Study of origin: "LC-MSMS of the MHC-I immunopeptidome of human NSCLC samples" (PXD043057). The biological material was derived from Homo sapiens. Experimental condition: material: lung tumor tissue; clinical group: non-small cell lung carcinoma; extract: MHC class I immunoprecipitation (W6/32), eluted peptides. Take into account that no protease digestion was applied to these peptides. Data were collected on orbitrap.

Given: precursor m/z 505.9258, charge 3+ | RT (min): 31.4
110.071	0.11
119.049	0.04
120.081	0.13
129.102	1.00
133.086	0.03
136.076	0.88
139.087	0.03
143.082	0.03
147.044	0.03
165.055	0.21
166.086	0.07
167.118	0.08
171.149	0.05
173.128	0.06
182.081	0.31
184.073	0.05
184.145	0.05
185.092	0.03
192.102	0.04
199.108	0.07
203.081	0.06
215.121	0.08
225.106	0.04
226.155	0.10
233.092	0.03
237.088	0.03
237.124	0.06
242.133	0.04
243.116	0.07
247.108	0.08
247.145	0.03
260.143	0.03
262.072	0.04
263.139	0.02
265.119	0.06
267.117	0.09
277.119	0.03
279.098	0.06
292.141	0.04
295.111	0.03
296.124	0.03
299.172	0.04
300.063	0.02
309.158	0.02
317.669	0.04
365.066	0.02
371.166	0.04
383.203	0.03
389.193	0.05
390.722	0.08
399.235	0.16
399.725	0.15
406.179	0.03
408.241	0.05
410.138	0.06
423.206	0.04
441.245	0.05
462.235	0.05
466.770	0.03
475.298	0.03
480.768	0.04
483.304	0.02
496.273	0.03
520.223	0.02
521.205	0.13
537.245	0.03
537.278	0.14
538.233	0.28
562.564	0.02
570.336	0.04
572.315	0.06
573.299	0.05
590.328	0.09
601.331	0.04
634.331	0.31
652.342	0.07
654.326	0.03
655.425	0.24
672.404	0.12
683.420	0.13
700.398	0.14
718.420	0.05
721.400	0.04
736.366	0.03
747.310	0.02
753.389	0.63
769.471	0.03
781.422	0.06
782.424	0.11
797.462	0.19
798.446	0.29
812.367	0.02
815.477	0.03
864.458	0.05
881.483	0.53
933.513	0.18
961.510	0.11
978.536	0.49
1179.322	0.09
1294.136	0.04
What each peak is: 182.081 = y1 +Y, 296.124 = y2 +N, 652.342 = y5 +RSL, 753.389 = y6 +T, 881.483 = y7 +K, 441.245 = y7^2+, 978.536 = y8 +P, 260.143 = b2 +KM, 423.206 = b3 +Y, 538.233 = b4 +D, 279.098 = y2-17, 634.331 = y5-18, 317.669 = y5-18^2+, 736.366 = y6-17, 864.458 = y7-17, 961.510 = y8-17, 480.768 = y8-18^2+, 242.133 = b2-18, 243.116 = b2-17, 406.179 = b3-17, 520.223 = b4-18, 521.205 = b4-17, 226.155 = internal PK, 267.117 = internal MY-28, 295.111 = internal MY, 410.138 = internal MYD, 483.304 = internal PKTR, 570.336 = internal PKTRS, 683.420 = internal PKTRSL, 136.076 = immonium Y
Best hit: KMYDPKTRSLNY
Confidence: 99%
Other possibilities: none
Calculated monoisotopic mass: 1514.7551 Da | Cleavages seen: 8 of 11 | Source protein: Ubiquitin carboxyl-terminal hydrolase 7 (USP7, Q93009) | Residues: 690-701 | Precursor neutral mass: 1514.756 Da